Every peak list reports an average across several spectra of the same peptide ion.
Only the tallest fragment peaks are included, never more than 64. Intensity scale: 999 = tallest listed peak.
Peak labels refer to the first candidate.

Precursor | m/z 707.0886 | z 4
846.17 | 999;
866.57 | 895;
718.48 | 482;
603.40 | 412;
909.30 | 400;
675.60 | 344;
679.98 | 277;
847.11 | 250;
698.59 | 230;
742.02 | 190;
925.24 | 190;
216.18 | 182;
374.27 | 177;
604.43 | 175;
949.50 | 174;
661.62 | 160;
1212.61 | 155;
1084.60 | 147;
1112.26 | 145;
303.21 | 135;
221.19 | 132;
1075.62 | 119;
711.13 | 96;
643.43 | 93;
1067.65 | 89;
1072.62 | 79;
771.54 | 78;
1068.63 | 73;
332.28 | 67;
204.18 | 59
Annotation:
303.21 y3
374.27 y4
603.40 y7
604.43 y7 iso1
643.43 b5
675.60 b11^2
679.98 b16^3
718.48 y8
742.02 b18^3
771.54 y9-H2O
846.17 b14^2
949.50 y10
1075.62 b9
1112.26 b18^2
1212.61 b10
Peptide candidates:
- SDRFHTLAFHHVELWC(cam)ADAASAAGR (prob. 0.90)
Mods: carbamidomethylation on C16; Elemental formula: C124H181N39O36S; Calculated mass: 2824.3252 Da; Cleavages seen: 11 of 24; Residues the ladder does not order: S1-H5, T6-F9, V12-L14, A19-S21, A23-R25

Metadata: This sample is of Zea mays origin. The technique used to fragment the peptides was HCD. Expect fragment mass errors of up to 0.5 m/z.